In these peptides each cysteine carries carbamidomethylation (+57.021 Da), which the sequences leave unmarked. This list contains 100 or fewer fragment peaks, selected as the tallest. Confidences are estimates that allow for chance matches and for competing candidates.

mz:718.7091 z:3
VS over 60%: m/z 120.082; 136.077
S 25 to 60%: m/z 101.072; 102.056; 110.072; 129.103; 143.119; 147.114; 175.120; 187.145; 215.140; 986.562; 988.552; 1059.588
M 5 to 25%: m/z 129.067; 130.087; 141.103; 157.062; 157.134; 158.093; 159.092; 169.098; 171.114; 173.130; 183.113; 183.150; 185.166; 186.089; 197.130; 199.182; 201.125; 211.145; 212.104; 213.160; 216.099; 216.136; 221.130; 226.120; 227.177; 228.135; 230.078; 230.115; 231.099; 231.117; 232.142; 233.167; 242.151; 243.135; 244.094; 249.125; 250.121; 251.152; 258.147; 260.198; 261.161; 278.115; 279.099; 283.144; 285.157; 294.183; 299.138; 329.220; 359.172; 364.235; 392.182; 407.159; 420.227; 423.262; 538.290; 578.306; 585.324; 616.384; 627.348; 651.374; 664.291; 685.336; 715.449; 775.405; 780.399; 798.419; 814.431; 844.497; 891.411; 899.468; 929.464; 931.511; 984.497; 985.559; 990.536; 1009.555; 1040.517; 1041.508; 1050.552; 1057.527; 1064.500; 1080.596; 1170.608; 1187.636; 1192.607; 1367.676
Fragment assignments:
| m/z | ion |
|---|---|
| 136.077 | imm(Y) |
| 129.103 | y1-H2O |
| 101.072 | imm(Q) |
| 102.056 | imm(E) |
| 147.114 | y1 |
| 929.464 | y7 |
| 216.136 | b2 |
| 130.087 | y1-NH3 |
| 984.497 | b9 |
| 329.220 | b3 |
| 651.374 | y5 |
| 538.290 | y4 |
| 814.431 | y6 |
| 423.262 | y3 |
| 627.348 | b6 |
| 260.198 | y2 |
| 1170.608 | y9 |
| 1057.527 | y8 |
Top hit: SKIPNSVEELQDYLDYLK (secure, 99%)
Precursor mass error: +7.5 ppm | Explained intensity: 26% | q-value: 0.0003 | Protein: Snl1p (SNL1, Q59NB3) | Position in protein: 13-30 | Organism: Candida albicans | Observed mass: 2153.105 Da | Stretches of unproven order: S1-K2, P4-S6, V7-E9

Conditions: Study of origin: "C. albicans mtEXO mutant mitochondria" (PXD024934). Sample species: Candida albicans. The sample: material: isolated mitochondria; extract: FASP trypsin digest. Protein digestion was performed with trypsin. Fragmentation was carried out by HCD, with LTQ Orbitrap Elite as the instrument.